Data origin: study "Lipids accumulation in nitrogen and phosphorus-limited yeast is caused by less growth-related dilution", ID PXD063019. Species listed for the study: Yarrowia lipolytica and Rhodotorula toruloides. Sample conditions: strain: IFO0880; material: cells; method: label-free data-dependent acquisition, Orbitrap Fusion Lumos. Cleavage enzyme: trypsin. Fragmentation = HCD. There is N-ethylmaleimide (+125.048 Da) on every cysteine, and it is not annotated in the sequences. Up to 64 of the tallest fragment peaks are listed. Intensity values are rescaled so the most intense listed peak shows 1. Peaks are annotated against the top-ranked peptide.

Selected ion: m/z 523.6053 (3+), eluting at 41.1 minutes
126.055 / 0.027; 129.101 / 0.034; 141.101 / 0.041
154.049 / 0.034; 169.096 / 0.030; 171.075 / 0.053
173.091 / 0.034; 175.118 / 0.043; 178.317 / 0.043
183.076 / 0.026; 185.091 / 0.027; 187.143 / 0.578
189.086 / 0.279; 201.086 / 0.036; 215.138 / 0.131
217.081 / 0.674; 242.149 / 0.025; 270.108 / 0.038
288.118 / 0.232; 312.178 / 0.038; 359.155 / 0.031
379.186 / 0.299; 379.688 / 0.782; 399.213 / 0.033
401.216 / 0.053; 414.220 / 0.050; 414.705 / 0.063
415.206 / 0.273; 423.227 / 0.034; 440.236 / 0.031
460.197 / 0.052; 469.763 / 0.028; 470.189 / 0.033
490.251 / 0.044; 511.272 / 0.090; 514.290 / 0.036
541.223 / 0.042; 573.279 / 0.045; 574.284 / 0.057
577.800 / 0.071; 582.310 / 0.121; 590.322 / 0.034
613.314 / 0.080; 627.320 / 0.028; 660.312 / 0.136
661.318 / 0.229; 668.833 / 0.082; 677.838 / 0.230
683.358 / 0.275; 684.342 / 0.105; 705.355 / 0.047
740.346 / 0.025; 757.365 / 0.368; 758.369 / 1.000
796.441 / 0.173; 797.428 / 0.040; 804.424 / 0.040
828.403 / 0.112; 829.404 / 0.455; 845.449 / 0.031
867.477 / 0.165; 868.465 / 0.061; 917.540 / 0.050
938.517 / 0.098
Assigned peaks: 175.12 = y1 +R; 312.18 = y2 +H; 440.24 = y3 +Q; 511.27 = y4 +A; 582.31 = y5 +A; 683.36 = y6 +T; 796.44 = y7 +L; 867.48 = y8 +A; 938.52 = y9 +A; 469.76 = y9^2; 577.80 = y11^2 +SE; 613.31 = y12^2 +A; 677.84 = y13^2 +E; 215.14 = b2 +TL; 668.83 = y13-H2O^2; 187.14 = a2; 270.11 = internal EAS-H2O; 288.12 = internal EAS; 359.16 = internal ASEA
Possible identities: {"TLEASEAALTAAQHR": 0.99}
PTMs: none; Chemical formula: C65H109N21O24; Mass error: -0.9 ppm; Neutral mass: 1567.794 Da; Cleavage: one end was not made by the enzyme